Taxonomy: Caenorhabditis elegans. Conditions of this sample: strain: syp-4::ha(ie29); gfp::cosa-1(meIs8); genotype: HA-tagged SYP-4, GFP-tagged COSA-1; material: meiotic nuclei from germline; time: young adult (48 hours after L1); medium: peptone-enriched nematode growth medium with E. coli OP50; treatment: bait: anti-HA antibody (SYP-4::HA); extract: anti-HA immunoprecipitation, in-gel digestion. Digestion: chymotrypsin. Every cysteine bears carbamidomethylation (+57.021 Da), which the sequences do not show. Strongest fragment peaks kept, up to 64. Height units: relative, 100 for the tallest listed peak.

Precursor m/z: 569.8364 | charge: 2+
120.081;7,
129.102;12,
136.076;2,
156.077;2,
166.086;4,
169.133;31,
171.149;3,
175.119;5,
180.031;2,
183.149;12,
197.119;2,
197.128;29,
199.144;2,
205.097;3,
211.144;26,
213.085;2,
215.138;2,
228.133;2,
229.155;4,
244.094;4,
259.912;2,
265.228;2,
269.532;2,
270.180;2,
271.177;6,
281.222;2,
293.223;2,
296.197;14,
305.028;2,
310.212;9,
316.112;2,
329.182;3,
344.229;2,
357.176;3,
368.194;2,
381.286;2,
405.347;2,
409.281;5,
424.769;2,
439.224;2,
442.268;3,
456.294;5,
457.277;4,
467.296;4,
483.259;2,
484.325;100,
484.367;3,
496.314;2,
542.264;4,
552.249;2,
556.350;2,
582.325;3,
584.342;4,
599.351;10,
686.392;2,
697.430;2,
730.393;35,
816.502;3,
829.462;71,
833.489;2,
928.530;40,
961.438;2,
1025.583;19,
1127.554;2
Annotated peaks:
mz,ion
175.12,y1
484.33,y4
599.35,y5
730.39,y6
829.46,y7
928.53,y8
1025.58,y9
211.14,b2
310.21,b3
409.28,b4
271.18,y2-NH3
467.30,y4-NH3
582.33,y5-NH3
183.15,a2
381.29,a4
169.13,int. PV-CO
171.15,int. VV-CO
197.13,int. PV
199.14,int. VV
213.09,int. DP
296.20,int. PVV
542.26,int. PVVMD
Candidate: LPVVMDPVLR
Assignment confidence: confident, 99%
Calculated mass: 1137.6580 Da
Matched intensity: 79%
Protein match: Importin N-terminal domain-containing protein (imb-3, Q9N5V3)
Precursor neutral mass: 1137.658 Da
Cleavage: one end was not made by the enzyme